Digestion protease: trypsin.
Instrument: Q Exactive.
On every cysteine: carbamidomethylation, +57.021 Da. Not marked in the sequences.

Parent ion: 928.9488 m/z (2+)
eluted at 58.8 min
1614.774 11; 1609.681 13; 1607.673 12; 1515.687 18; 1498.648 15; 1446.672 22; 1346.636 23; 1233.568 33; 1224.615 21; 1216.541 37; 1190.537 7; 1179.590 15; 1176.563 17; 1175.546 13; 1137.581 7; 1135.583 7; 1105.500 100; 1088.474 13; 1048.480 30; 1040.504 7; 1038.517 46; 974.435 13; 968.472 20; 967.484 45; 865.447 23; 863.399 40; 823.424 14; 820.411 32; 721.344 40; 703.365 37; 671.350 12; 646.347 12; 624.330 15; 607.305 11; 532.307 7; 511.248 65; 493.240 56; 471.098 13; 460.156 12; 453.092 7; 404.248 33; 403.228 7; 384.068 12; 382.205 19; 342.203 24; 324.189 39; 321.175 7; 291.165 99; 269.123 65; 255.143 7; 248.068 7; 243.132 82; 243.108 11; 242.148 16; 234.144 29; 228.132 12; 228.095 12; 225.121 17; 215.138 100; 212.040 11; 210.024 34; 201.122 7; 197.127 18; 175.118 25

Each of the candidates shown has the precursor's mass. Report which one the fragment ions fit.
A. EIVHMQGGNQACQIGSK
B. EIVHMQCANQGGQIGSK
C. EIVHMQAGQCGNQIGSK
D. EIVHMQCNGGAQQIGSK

The peptide is EIVHMQAGQCGNQIGSK (C).

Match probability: 0.98
What each peak is: 215.138 is a2; 291.165 is y3; 243.132 is b2; 863.399 is y8; 324.189 is b3-18; 703.365 is y7; 404.248 is y4; 1048.480 is y10; 234.144 is y2; 342.203 is b3; 1515.687 is y14; 225.121 is b2-18; 1498.648 is y14-17; 974.435 is y9-17; 460.156 is int(QCGN); 646.347 is y6; 532.307 is y5